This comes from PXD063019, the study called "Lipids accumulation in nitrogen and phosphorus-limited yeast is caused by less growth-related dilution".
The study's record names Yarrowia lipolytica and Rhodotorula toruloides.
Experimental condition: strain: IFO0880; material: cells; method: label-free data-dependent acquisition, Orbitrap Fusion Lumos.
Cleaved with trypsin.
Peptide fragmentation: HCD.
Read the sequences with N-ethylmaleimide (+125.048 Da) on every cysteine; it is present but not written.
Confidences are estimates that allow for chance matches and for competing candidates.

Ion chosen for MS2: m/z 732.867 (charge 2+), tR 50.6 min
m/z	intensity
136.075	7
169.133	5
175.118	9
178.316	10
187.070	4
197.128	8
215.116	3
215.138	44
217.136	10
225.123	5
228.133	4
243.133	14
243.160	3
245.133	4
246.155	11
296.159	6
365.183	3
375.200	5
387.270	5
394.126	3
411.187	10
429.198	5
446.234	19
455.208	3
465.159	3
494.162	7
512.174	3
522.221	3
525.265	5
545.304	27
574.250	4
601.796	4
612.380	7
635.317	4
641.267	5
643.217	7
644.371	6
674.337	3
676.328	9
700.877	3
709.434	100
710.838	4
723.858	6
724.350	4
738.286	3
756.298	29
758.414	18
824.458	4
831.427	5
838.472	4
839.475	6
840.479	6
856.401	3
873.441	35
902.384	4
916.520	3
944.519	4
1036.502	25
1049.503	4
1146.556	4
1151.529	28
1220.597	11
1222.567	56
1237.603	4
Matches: {"LM(ox)GHDADPPQVLR": 0.85, "LMGH(ox)DADPPQVLR": 0.10}
Modifications: oxidation on M2
Monoisotopic mass: 1463.7191 Da
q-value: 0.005
Assigned peaks under the best match:
y1 175.12
b2-64 197.13
y3 387.27
b4 455.21
y5 612.38
b6 641.27
y12^2 676.33
y6 709.43
precursor-18^2 723.86
precursor-17^2 724.35
b7-18 738.29
b7 756.30
y7 824.46